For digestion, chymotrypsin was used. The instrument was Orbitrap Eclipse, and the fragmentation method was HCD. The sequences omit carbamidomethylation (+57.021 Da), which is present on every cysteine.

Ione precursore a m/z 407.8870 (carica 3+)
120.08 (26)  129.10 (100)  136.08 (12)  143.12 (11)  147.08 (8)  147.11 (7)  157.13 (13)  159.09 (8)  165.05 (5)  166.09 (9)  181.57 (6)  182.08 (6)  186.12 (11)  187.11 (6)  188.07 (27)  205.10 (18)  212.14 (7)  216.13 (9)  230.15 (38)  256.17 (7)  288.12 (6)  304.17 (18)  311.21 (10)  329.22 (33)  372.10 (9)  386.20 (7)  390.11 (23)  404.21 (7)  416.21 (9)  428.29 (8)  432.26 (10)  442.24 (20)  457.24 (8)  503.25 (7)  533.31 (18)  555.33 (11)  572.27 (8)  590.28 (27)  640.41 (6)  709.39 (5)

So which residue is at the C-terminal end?
W (tryptophan).

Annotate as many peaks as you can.
205.10 y1; 304.17 y2; 432.26 y3; 533.31 y4; 404.21 b4; 590.28 b6; 386.20 b4-H2O; 457.24 b5-H2O; 572.27 b6-H2O; 147.08 a2; 288.12 internal TAD; 311.21 internal VTK-H2O; 329.22 internal VTK; 416.21 internal KTAD; 428.29 internal VTKV; 159.09 imm. W

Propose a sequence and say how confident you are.
SSKTADVTKVW - confident

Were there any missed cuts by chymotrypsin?
Missed cleavages: none.